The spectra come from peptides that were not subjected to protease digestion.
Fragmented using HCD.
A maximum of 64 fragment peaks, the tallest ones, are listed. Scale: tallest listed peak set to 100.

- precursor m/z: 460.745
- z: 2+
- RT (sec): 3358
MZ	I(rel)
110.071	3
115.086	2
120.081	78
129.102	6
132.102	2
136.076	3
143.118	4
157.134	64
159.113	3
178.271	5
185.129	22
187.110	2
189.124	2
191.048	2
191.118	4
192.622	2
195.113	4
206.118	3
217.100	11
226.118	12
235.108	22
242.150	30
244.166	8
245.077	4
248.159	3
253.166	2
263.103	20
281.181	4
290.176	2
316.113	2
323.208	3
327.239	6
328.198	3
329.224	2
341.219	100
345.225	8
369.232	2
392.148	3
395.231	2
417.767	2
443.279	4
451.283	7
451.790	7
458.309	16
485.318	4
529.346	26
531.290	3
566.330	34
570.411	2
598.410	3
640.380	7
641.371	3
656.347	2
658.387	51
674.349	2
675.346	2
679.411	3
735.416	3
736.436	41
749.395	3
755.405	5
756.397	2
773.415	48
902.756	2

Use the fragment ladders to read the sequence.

Precursor m/z 460.745, charge 2+, neutral mass 919.475 Da.

Here is the y series, read from the C-terminus and starting from water plus a proton (19.018):
y2 189.124: +170.106 = possibly A + V, or G + L/I
y3 345.225: +156.101 = R
y4 458.309: +113.084 = L/I
y5 529.346: +71.037 = A
y6 658.387: +129.041 = E
y7 773.415: +115.028 = D
Taking the last y ion from MH+ leaves 147.07 = F

b series from the N-terminal end, starting value H+ (1.007):
b2 263.103: +262.096 = possibly D + F, or M + M
b3 392.148: +129.045 = E

Putting the steps together: FDEALR{170.106}. This is not a full sequence. I and L are not distinguished.

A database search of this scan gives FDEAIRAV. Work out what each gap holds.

170.106: AV, 170.106 by calculation
The whole peptide comes to 919.476 Da, against 919.475 measured.

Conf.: near certain
Fragment ions:
ion	m/z
imm(F)	120.08
y2	189.12
a2	235.11
b2	263.10
internal DEA	316.11
y3-NH3	328.20
y3	345.23
b3	392.15
y4	458.31
y5	529.35
y6-H2O	640.38
y6	658.39
y7-H2O	755.41
y7	773.42